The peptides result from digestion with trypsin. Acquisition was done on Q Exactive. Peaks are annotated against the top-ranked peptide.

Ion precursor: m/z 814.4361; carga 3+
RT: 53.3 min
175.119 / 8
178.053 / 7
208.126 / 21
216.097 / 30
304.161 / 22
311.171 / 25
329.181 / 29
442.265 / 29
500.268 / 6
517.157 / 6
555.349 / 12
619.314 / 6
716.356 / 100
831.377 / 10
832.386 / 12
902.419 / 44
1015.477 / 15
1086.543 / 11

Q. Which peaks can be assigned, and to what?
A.
175.12 → y1
304.16 → y2
716.36 → y6
831.38 → y7
902.42 → y8
1086.54 → y10
216.10 → b2
329.18 → b3
442.27 → b4
555.35 → b5
311.17 → b3-H2O

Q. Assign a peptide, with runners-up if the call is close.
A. NTILILTSNLGSQAIADPSLDER - high, 99%

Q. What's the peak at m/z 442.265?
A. For m/z 442.265, the assignment is b4: the first 4 residues (NTIL), charge 1+.

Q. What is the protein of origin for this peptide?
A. Chaperone protein ClpB (clpB, A0A9R0P8C6), residues 716 to 738.

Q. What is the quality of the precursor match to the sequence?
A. The calculated m/z comes out at 814.4343, for an error of +2.3 ppm.

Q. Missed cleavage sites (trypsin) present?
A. Missed cleavages: none.